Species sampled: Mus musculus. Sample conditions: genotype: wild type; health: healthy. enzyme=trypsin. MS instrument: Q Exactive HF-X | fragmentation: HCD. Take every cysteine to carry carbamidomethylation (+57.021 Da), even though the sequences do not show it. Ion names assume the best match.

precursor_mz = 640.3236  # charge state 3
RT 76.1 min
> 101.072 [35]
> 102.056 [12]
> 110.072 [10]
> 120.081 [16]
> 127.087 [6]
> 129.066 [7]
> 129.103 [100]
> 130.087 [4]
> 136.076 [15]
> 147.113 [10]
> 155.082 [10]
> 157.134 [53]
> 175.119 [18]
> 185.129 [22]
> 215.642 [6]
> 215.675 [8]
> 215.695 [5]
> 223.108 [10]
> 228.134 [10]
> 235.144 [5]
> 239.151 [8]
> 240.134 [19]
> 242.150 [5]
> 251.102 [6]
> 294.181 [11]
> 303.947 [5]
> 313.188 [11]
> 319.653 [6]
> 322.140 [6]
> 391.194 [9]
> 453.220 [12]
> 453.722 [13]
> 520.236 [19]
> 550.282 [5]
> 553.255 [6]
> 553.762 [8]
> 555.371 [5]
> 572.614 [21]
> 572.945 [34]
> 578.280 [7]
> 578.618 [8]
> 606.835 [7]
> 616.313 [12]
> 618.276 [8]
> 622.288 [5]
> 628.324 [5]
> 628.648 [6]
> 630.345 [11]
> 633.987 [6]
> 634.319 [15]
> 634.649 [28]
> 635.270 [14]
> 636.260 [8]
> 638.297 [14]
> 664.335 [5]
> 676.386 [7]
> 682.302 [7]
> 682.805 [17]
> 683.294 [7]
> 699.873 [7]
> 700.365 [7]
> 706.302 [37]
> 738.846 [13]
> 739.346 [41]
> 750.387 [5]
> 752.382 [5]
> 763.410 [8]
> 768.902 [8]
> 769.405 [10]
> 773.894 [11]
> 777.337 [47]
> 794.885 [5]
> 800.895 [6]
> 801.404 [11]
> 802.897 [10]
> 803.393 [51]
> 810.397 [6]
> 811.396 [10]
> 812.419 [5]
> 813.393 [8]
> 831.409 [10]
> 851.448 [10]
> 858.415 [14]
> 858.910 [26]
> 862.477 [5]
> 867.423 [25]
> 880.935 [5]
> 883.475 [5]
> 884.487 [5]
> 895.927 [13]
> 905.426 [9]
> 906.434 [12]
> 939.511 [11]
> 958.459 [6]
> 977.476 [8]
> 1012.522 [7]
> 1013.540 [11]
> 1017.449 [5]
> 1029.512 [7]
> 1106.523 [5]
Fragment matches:
mz,ion
147.113,y1
294.181,y2
773.894,y13²⁺
831.409,y14²⁺
895.927,y15²⁺
813.393,b14²⁺
129.103,y1-H2O
130.087,y1-NH3
520.236,y4-NH3
616.313,y10-NH3²⁺
240.134,b2-H2O
634.319,prec-H2O³⁺
634.649,prec-NH3³⁺
102.056,imm(E)
120.081,imm(F)
Best candidate: KEDSPNLREALENEFK
How sure: 90%
Molecular formula: C82H131N23O30; Monoisotopic mass: 1917.9432 Da; Precursor error: +3.0 ppm; Share of listed intensity explained: 23%; Bonds covered: 5 of 15; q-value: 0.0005; From protein: Glutathione S-transferase omega-1 (Gsto1, O09131); Organism: Mus musculus; Neutral mass: 1917.949 Da